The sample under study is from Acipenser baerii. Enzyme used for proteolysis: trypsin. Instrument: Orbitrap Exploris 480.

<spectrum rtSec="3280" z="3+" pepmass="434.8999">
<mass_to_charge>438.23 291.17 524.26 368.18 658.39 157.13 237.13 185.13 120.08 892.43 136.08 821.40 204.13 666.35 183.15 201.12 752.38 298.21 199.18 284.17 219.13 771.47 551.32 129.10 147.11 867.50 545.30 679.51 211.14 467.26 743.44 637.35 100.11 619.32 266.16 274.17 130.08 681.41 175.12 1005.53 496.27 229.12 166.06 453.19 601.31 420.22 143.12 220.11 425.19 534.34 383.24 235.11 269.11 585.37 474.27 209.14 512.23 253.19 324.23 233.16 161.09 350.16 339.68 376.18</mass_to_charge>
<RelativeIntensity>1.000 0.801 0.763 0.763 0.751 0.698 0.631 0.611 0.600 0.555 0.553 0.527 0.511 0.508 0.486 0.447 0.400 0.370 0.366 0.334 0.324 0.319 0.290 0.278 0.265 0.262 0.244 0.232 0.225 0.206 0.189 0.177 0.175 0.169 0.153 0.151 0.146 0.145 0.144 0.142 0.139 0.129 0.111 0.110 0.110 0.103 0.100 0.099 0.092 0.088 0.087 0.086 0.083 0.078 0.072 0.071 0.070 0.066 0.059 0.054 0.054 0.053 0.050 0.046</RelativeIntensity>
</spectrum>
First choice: VHMVGIDIFSGK
Certainty: near certain
Modifications: none; Chemical formula: C59H95N15O16S; Monoisotopic mass: 1301.6802 Da; Precursor error: -1.8 ppm; Share of listed intensity explained: 37%; Bond coverage: 8 of 11; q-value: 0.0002; Observed mass: 1301.678 Da
Fragment assignments: 438.23 is y4+, 291.17 is y3+, 524.26 is b5+, 237.13 is b2+, 120.08 is imm F, 204.13 is y2+, 666.35 is y6+, 752.38 is b7+, 551.32 is y5+, 129.10 is y1-H2O+, 147.11 is y1+, 637.35 is b6+, 496.27 is a5+, 420.22 is y4-H2O+, 425.19 is HMVG internal, 209.14 is a2+, 350.16 is b3-H2O+
Looks chimeric with: IALLAYGSMVHK (3+, m/z 434.91): 185.13 is b2+, 284.17 is y2+, 298.21 is b3+, 383.24 is y3+, 601.31 is y5+, 821.40 is y7+, 892.43 is y8+